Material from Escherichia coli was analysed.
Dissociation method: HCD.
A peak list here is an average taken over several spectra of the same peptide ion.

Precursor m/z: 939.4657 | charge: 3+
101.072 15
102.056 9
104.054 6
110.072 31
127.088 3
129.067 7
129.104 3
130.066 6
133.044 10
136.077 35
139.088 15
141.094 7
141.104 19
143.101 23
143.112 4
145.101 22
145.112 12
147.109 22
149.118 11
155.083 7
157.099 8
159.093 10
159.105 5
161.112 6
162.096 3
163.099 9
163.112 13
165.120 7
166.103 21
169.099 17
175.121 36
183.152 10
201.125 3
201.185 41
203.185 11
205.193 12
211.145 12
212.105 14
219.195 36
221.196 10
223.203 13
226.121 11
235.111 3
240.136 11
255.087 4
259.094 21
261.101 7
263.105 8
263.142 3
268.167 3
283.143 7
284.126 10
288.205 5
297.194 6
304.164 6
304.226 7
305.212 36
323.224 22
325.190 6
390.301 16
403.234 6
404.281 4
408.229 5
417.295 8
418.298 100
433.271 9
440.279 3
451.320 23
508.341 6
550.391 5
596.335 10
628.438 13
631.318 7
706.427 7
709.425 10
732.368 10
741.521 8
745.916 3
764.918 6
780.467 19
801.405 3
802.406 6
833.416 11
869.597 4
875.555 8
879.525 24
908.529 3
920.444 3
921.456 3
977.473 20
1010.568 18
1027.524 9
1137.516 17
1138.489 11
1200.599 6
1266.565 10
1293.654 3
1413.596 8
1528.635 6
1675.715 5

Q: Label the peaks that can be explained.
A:
y(1) +R: 175.121
y(2) +E: 304.164
y(3) +V: 403.234
y(5) +NN: 631.318
y(6) +T: 732.368
y(7) +T: 833.416
y(8) +S: 920.444
y(9) +G: 977.473
y(10) +C(+57.02): 1137.516
y(11) +E: 1266.565
y(12) +F: 1413.596
y(13) +D: 1528.635
y(14) +F: 1675.715
b(1) +(+304.21)-I: 418.298
b(3) +PL: 628.438
b(4) +L: 741.521
b(5) +Q: 869.597
a(1): 390.301
Q immonium: 101.072
E immonium: 102.056
C(cam) immonium: 133.044
intact tag: 305.212
y(8) isotope: 921.456

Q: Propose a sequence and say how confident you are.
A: (+304.21)-IPLLQNGTFDFEC(+57.02)GSTTNNVER
Confidence in the match: very high, 99%
Other candidates: nothing close

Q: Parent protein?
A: Glutamate/aspartate import solute-binding protein (gltI, P37902), residues 99 to 120.